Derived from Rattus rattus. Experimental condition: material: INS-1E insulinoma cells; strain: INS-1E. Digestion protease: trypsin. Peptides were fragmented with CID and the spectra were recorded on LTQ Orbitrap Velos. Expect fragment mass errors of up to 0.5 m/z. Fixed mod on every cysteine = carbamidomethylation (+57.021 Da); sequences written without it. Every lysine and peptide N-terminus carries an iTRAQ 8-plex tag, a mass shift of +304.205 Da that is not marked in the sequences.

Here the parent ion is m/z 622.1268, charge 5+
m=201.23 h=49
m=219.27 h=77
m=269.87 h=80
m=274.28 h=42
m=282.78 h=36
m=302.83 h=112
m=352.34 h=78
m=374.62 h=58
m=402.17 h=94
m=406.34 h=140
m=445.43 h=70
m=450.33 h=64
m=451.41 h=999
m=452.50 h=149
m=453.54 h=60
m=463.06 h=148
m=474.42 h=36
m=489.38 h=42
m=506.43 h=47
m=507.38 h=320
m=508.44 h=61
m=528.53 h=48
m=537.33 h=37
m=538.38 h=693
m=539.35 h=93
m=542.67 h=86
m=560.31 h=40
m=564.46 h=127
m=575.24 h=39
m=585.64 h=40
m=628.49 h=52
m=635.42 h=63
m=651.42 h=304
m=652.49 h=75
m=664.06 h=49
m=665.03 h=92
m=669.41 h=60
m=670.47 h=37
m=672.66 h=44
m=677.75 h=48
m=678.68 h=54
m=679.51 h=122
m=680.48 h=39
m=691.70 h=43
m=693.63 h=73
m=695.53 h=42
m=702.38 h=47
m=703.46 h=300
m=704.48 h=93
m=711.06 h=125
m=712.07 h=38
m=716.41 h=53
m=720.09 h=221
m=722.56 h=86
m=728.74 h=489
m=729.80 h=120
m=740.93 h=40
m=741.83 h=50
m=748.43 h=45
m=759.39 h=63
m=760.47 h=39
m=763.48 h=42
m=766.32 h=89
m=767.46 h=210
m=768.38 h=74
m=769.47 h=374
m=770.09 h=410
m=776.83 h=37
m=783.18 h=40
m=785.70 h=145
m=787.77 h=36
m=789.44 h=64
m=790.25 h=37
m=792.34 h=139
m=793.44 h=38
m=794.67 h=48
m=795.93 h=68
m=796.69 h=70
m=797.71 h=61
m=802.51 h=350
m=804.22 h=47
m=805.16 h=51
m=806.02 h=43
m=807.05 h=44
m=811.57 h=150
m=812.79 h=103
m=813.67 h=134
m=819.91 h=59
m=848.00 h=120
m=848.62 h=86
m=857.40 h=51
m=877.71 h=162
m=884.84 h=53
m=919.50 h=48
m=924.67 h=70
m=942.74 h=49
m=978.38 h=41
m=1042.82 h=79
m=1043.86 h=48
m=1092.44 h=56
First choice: SDPVVSYRETVSEESNVLCLSK, 99%
Modifications: only the fixed ones | Monoisotopic mass: 3105.6114 Da | Intensity explained: 46% | Cleavages seen: 12 of 21 | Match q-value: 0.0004 | Residues whose order the peaks leave open: S1-D2, S6-T10, S12-E13, E14-V17
Fragment annotation:
  302.83 b3 2+
  406.34 y4 2+
  451.41 y1
  452.50 y1 iso1
  463.06 y5 2+
  507.38 b2
  508.44 b2 iso1
  538.38 y2
  539.35 y2 iso1
  651.42 y3
  652.49 y3 iso1
  703.46 b4
  704.48 b4 iso1
  720.09 b10 2+
  769.47 b11 2+
  785.70 y11 2+
  802.51 b5
  811.57 y4
  877.71 b13 2+
  924.67 y5